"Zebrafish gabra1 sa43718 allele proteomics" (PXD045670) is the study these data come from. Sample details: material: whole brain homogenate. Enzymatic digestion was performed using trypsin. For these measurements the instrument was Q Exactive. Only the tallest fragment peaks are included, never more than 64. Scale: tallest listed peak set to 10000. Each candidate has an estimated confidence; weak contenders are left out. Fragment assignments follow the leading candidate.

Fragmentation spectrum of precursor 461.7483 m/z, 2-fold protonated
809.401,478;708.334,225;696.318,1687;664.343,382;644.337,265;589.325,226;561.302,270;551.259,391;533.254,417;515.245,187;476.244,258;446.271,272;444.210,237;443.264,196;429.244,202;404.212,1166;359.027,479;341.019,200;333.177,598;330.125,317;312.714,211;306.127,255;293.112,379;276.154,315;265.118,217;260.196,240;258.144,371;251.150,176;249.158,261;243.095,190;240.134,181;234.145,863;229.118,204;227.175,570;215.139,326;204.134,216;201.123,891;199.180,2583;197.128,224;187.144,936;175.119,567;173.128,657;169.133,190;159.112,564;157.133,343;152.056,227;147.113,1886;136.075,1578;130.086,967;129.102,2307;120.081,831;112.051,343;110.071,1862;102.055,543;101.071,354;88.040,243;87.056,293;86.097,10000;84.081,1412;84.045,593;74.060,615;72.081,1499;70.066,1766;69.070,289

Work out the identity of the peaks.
[(86.097, "imm L/I"), (199.180, "a2"), (129.102, "y1-H2O"), (147.113, "y1"), (696.318, "y6"), (136.075, "imm Y"), (84.081, "imm K-NH3"), (404.212, "y4"), (130.086, "y1-NH3"), (333.177, "y3"), (84.045, "imm E-H2O"), (227.175, "b2"), (102.055, "imm E"), (809.401, "y7"), (533.254, "y5"), (293.112, "internal YE"), (258.144, "y2-H2O"), (276.154, "y2"), (265.118, "internal YE-CO"), (515.245, "y5-H2O")]

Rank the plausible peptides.
ILYEAGEK (very high)